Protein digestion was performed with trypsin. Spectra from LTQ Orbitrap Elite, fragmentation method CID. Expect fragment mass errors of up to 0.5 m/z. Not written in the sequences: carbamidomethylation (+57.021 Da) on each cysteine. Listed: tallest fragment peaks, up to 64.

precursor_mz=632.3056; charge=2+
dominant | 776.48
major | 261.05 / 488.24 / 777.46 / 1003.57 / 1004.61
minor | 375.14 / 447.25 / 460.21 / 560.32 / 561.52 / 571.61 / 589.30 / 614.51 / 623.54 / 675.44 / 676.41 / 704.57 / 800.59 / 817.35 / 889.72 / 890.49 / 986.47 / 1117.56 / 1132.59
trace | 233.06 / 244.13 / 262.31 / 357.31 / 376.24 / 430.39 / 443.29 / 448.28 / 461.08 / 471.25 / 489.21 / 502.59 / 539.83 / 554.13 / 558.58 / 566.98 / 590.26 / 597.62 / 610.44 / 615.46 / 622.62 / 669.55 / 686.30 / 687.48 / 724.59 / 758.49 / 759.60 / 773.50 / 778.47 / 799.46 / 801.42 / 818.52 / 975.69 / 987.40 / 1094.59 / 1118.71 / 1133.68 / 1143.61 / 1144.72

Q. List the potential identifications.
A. MENITDLWNK [99%]

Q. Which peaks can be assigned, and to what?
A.
233.06  a2
261.05  b2 or y2
375.14  b3
376.24  b3 M+1
447.25  y3
448.28  y3 M+1
460.21  a4
471.25  b4-NH3
488.24  b4
489.21  b4 M+1
560.32  y4
566.98  y9^2
589.30  b5
590.26  b5 M+1
623.54  parent-H2O^2
675.44  y5
686.30  b6-H2O
687.48  b6-H2O M+1
758.49  y6-H2O
776.48  y6
777.46  y6 M+1
799.46  b7-H2O
817.35  b7
818.52  b7 M+1
986.47  b8-NH3
987.40  b8-NH3 M+1
1003.57  y8
1004.61  y8 M+1
1117.56  b9
1118.71  b9 M+1
1132.59  y9
1133.68  y9 M+1

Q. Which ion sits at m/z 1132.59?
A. m/z 1132.59, ion y9, the last 9 residues (ENITDLWNK), charge 1+.

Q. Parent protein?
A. Chromosomal replication initiator protein DnaA (dnaA, A0A7W0BY94), residues 1 to 10.

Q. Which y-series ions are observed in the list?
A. y3, y4, y5, y6, y8 and y9.